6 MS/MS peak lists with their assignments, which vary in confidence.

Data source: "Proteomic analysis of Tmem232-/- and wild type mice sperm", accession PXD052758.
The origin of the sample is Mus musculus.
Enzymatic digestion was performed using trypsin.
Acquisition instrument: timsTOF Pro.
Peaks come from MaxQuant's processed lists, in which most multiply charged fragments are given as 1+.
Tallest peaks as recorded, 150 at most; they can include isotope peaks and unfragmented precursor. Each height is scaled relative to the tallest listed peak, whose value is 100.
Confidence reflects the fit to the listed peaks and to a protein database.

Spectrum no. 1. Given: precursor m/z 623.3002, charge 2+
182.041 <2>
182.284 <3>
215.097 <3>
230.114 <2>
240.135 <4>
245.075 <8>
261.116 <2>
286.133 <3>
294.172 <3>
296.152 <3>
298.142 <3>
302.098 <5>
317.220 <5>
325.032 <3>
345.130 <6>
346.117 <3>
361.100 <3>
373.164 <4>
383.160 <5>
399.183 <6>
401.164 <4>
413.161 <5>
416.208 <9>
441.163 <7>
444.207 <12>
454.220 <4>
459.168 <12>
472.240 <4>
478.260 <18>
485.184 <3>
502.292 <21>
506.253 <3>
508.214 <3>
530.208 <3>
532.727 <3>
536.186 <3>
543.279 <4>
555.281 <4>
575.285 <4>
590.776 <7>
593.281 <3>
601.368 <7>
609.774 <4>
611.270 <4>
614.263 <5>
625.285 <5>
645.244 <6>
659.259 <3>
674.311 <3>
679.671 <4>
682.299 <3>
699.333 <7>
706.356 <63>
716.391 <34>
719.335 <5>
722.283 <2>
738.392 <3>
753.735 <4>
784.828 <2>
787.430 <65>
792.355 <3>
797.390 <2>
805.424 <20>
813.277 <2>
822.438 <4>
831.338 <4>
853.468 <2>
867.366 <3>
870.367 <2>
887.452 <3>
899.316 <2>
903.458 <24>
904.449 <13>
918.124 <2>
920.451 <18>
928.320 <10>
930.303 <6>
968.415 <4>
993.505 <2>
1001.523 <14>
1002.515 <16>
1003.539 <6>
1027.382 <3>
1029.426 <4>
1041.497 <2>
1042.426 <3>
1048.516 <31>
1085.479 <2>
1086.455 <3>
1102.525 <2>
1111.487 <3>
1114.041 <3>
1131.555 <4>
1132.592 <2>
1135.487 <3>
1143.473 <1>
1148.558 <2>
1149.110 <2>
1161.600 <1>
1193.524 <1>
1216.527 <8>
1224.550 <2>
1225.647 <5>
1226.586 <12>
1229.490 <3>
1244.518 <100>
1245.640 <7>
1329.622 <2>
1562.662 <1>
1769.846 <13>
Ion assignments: y5 at 502.292; y6 +V at 601.368; y7 +D at 716.391; y8 +A at 787.430; y10 +VD at 1001.523; b2 +N(+0.98)E at 245.075; b4 +VD at 459.168; b5 +A at 530.208; b6 +D at 645.244; b4-H2O at 441.163; DAD internal at 302.098; VDAD internal at 401.164
Sequences that fit:
1. N(+0.98)EVDADVINAGK | 0.60
2. something unlisted | 0.40

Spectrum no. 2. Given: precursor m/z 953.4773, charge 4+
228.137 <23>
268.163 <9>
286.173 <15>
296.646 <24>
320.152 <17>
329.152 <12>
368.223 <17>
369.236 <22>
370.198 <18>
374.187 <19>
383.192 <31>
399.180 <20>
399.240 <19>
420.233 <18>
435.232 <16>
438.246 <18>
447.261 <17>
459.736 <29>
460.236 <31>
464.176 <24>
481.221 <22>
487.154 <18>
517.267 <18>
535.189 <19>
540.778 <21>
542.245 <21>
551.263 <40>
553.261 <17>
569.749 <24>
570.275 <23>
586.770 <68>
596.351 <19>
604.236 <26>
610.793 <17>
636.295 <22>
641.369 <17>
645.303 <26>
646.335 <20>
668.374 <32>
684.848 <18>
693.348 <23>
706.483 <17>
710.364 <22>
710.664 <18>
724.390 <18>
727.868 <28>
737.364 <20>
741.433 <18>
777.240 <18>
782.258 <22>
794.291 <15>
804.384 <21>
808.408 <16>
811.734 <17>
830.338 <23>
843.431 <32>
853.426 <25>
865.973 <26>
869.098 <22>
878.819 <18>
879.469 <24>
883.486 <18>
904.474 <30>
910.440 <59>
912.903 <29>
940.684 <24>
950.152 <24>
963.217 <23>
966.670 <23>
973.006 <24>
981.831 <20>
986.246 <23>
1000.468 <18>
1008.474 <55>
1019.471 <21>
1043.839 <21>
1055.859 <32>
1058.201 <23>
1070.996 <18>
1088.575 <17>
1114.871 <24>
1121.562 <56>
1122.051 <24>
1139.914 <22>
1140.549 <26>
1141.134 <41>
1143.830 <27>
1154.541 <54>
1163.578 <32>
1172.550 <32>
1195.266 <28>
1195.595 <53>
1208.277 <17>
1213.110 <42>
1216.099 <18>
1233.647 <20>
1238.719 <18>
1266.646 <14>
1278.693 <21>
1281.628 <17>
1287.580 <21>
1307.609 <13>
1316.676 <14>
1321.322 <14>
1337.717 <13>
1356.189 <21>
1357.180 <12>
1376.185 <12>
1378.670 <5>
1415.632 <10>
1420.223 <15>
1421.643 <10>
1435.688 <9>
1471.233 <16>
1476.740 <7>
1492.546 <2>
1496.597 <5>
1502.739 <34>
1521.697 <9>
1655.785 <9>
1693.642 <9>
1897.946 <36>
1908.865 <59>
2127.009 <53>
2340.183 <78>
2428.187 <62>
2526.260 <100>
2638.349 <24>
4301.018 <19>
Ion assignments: y6 at 724.390; y7 +E at 853.426; y8 +G at 910.440; y13 at 1502.739; y17 2+ at 1008.474; y19 2+ +LL at 1121.562; y21 +SV at 2428.187; y24 2+ +AIV at 1356.189; y24 3+ at 904.474; y25 2+ +Q at 1420.223; y32 3+ at 1195.266; b2 +QV at 228.137; b11-NH3 at 1154.541; b12-H2O at 1266.646; b27-NH3 2+ at 1471.233; y32 3+ M+1 at 1195.595
Sequences that fit:
1. QVINNAC(+57.02)ATQAIVSVLLN(+0.98)C(+57.02)THQDVHLGETLSEFK | 0.15
2. QVINN(+0.98)AC(+57.02)ATQAIVSVLLNC(+57.02)THQDVHLGETLSEFK | 0.10
3. QVIN(+0.98)NAC(+57.02)ATQAIVSVLLNC(+57.02)THQDVHLGETLSEFK | 0.10
4. something unlisted | 0.65
The peaks do not settle the modification site.

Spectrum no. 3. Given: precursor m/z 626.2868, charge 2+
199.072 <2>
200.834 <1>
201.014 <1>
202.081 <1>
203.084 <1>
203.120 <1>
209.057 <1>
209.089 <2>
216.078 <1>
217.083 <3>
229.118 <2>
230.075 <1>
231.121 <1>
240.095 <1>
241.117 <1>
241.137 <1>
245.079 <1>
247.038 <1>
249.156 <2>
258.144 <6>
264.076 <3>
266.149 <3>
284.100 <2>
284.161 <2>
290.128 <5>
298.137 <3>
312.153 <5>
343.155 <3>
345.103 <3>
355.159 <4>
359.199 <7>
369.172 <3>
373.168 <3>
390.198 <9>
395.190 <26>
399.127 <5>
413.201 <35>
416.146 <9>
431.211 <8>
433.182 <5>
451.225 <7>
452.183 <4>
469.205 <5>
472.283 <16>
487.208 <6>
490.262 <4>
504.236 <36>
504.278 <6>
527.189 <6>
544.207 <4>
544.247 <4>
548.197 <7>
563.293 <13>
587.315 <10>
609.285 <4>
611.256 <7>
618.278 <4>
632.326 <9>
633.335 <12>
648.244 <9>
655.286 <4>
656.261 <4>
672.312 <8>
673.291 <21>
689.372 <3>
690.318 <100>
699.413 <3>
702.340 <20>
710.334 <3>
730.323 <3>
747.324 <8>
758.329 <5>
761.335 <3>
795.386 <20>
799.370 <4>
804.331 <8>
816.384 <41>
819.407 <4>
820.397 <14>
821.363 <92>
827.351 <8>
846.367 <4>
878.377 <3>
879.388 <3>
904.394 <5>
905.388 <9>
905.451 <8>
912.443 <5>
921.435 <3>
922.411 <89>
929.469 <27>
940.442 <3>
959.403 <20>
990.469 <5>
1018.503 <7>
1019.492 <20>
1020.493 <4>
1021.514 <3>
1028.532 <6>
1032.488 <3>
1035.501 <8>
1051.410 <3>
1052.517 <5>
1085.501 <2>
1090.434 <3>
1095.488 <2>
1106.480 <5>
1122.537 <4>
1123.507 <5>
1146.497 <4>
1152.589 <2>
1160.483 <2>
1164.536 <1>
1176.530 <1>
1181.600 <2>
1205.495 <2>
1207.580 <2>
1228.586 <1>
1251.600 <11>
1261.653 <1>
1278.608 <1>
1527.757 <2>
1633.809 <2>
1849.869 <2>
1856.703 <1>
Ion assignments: y3 +N(+0.98)QK at 390.198; y4 +N at 504.236; y5 +W at 690.318; y6 +M at 821.363; y7 +T at 922.411; y8 +L at 1035.501; y9 +S at 1122.537; b2 +ES at 217.083; b4 +LT at 431.211; y2-NH3 at 258.144; y3-NH3 at 373.168; y4-NH3 at 487.208; y5-NH3 at 673.291; y6-NH3 at 804.331; y7-H2O at 904.394; y7-NH3 at 905.388; b2-H2O at 199.072; b3-H2O at 312.153; b4-H2O at 413.201; b5-H2O at 544.247; b6-H2O at 730.323; b8-H2O at 959.403; NN(+0.98)-CO internal at 202.081; NN(+0.98) internal at 230.075
Sequences that fit:
1. ESLTMWNN(+0.98)QK | 0.50
2. ESLTMWNNQ(+0.98)K | 0.45
The peaks do not settle the modification site.

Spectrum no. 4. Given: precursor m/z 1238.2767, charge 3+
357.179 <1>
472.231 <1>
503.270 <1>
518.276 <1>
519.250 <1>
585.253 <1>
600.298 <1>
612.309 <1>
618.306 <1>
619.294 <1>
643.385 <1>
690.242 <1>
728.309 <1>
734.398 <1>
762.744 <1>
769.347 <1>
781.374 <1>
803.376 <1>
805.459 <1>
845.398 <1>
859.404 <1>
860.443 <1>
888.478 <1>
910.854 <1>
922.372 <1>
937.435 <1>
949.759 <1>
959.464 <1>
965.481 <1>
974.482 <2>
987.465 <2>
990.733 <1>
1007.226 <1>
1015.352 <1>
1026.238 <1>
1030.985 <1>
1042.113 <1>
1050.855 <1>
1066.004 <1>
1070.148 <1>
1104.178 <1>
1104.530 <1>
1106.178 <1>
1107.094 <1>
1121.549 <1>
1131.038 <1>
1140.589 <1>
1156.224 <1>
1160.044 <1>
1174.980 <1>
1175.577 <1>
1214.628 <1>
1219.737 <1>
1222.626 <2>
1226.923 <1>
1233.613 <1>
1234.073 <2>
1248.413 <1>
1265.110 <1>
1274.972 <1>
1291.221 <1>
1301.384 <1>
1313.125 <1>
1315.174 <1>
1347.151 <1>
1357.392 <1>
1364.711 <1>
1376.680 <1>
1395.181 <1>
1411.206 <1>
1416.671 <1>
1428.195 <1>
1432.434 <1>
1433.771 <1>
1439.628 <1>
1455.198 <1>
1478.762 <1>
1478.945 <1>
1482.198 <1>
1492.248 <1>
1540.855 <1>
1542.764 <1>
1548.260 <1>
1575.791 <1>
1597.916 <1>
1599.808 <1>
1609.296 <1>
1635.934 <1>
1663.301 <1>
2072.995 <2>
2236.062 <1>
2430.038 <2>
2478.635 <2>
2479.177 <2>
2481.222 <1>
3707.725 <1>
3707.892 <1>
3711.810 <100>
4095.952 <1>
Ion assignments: y5 at 618.306; y8 +DQI at 974.482; y9 +F at 1121.549; y22 2+ at 1347.151; b16 2+ at 987.465; b17 +V at 2072.995; b18 +Y at 2236.062; y5-H2O at 600.298; y9-NH3 at 1104.530; y20-H2O 2+ at 1214.628; b24-H2O 2+ at 1482.198; parent at 3711.810
Sequences that fit:
1. IHHELNQFC(+57.02)SVHTLQEVYIELFDQIDENLK isolated at M+1 | 0.45
2. something unlisted | 0.55

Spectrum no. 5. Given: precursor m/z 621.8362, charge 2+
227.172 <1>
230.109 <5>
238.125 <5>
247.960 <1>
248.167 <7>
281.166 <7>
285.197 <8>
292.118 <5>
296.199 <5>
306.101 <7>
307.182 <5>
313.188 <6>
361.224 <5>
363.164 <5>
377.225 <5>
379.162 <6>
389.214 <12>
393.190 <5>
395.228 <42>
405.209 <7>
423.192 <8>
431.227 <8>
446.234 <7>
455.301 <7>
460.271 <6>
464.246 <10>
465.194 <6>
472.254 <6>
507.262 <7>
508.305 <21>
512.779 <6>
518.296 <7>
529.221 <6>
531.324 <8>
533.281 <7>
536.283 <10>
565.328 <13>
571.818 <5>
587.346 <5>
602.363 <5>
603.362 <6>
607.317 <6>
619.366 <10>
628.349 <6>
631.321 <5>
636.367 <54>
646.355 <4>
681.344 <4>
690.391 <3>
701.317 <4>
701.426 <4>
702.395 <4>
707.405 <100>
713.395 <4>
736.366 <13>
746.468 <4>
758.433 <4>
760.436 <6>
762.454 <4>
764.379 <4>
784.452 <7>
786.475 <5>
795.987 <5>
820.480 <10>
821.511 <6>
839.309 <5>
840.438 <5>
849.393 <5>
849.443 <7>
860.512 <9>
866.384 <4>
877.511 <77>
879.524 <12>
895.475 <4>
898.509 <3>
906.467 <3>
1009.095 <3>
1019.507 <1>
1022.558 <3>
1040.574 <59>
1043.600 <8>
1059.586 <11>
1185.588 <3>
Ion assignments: y3 +FTK at 395.228; y4 +L at 508.305; y5 +G at 565.328; y6 +A at 636.367; y7 +A at 707.405; y8 +L at 820.480; y9 +G at 877.511; y10 +Y at 1040.574; b4 at 423.192; b6 +LA at 607.317; y3-H2O at 377.225; y7-NH3 at 690.391; y10-H2O at 1022.558; GLAA internal at 313.188; AGLF internal at 389.214; YGLA internal at 405.209
Sequences that fit:
1. TTYGLAAGLFTK | 0.99
Molecular formula: C58H91N13O17; Protein: Aldehyde dehydrogenase 1A1 (Aldh1a1, P24549); Organism: Mus musculus

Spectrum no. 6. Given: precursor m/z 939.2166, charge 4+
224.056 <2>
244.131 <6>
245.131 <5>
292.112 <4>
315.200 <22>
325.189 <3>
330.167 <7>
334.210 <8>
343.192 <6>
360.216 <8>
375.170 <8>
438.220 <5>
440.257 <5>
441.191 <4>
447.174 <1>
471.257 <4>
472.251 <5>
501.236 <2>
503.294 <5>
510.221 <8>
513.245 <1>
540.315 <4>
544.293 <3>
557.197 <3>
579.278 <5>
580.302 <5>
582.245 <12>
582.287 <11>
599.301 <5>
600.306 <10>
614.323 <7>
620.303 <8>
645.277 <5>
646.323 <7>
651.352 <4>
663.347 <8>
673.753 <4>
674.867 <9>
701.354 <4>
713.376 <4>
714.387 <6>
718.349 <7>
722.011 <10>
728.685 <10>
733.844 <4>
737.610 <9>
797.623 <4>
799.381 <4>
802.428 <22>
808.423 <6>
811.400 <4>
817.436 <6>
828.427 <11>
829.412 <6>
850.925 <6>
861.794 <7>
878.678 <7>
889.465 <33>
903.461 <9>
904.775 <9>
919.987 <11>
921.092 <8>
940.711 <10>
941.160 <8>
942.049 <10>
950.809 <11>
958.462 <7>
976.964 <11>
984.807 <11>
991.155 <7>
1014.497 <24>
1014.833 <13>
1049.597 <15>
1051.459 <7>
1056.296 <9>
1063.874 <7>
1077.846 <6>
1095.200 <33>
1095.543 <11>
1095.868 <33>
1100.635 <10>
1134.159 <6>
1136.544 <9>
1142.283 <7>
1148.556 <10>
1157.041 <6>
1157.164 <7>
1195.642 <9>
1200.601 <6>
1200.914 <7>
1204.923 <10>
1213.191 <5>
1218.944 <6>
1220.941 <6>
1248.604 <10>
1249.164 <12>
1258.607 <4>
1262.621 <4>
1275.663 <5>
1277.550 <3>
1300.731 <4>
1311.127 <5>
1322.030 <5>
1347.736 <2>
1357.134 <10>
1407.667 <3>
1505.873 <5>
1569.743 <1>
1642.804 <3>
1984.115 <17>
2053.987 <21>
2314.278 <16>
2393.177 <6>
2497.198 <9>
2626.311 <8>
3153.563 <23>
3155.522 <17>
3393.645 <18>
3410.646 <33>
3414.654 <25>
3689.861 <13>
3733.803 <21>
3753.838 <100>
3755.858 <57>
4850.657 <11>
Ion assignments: y8 at 802.428; y12 at 1248.604; y18 2+ at 976.964; y19 +T at 2053.987; y21 2+ +LE at 1148.556; y25 3+ at 904.775; y28 3+ +SEL at 1014.497; y30 3+ +EL at 1095.200; y34 3+ at 1218.944; b3 +VGS at 244.131; b4 +V at 343.192; b5 +Q at 471.257; b6 +E at 600.306; b7 +L at 713.376; b12 at 1258.607; b27 3+ at 984.807; y3-H2O at 315.200; y15-H2O at 1569.743; y31-H2O at 3393.645; b4-H2O at 325.189; b6-H2O at 582.287; parent at 3753.838; ELS internal at 330.167; y28 3+ M+1 at 1014.833; y30 3+ M+1 at 1095.543; y30 3+ M+2 at 1095.868
Sequences that fit:
1. VGSVQELSELSETVLETLHDAMHETLCPGVTDVSK | 0.90
Molecular formula: C159H261N41O59S2; Protein: Collagen alpha-3(VI) chain (Col6a3, E9PWQ3); Organism: Mus musculus